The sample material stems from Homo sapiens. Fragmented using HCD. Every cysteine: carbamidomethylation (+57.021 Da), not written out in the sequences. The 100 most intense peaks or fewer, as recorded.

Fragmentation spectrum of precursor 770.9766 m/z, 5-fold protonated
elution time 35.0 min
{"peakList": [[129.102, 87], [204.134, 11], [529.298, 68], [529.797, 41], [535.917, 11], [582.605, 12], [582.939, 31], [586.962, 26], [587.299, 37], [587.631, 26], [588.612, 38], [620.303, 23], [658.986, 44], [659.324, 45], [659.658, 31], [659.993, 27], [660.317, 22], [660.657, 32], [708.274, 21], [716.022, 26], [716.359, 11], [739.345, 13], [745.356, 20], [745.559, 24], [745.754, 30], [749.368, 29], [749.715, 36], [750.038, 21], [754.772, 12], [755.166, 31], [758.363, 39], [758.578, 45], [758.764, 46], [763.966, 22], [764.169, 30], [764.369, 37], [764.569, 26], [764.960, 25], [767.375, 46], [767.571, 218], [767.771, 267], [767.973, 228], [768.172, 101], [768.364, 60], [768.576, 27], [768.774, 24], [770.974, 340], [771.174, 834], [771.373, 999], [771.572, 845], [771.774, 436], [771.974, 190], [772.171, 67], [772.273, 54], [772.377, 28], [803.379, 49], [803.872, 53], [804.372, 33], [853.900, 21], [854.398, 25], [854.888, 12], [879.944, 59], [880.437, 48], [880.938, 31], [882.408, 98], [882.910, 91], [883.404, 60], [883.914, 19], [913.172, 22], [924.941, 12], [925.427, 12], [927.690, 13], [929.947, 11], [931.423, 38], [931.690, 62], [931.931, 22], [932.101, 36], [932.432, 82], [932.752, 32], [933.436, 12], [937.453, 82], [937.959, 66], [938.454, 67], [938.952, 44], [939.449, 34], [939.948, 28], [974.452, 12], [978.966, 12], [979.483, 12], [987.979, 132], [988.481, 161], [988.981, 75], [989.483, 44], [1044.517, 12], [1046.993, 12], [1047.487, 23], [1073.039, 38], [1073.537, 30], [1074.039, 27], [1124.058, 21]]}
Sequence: KTM(ox)KDQALKDDDAETGLTDGEEKEEPKEEEKLGK (prob. 90%)
PTMs: oxidation on M3
Calculated monoisotopic mass: 3849.8314 Da
Mass error: +4.0 ppm
Bonds covered: 11 of 33
From protein: Synaptotagmin-1 (SYT1, P21579)
Protein positions: 112-145
Protein's organism: Homo sapiens
Order taken from the database: T2-D5, Q6-D11, D12-E14, G20-E25, P26-L32, G33-K34
What each peak is: 129.102 -> y1-H2O | 204.134 -> y2 | 529.298 -> y9(2+) | 529.797 -> y9(2+) iso1 | 535.917 -> b14(3+) | 586.962 -> y15(3+) | 587.299 -> y15(3+) iso1 | 587.631 -> y15(3+) iso2 | 588.612 -> b16(3+) | 620.303 -> b5 | 658.986 -> y17(3+) | 659.324 -> y17(3+) iso1 | 659.658 -> y17(3+) iso2 | 659.993 -> y17(3+) iso3 | 745.356 -> y33(5+) | 745.559 -> y33(5+) iso1 | 745.754 -> y33(5+) iso2 | 749.368 -> y20(3+) | 767.375 -> p-H2O(5+) | 767.571 -> p-NH3(5+) | 767.771 -> p-NH3(5+) iso1 | 767.973 -> p-NH3(5+) iso2 | 768.172 -> p-NH3(5+) iso3 | 770.974 -> p(5+) | 771.174 -> p(5+) iso1 | 771.373 -> p(5+) iso2 | 771.572 -> p(5+) iso3 | 803.379 -> b14(2+) | 853.900 -> b15(2+) | 854.398 -> y23(3+) | 879.944 -> y15(2+) | 882.408 -> b16(2+) | 882.910 -> b16(2+) iso1 | 883.404 -> b16(2+) iso2 | 929.947 -> b17-H2O(2+) | 932.101 -> b25(3+) | 932.432 -> b25(3+) iso1 | 937.453 -> y16(2+) | 937.959 -> y16(2+) iso1 | 938.454 -> y16(2+) iso2 | 938.952 -> y16(2+) iso3 | 978.966 -> y17-H2O(2+) | 979.483 -> y17-NH3(2+) | 987.979 -> y17(2+) | 988.481 -> y17(2+) iso1 | 988.981 -> y17(2+) iso2 | 989.483 -> y17(2+) iso3 | 1044.517 -> y18(2+) | 1046.993 -> b19(2+) | 1047.487 -> b19(2+) iso1 | 1073.039 -> y19(2+) | 1073.537 -> y19(2+) iso1 | 1074.039 -> y19(2+) iso2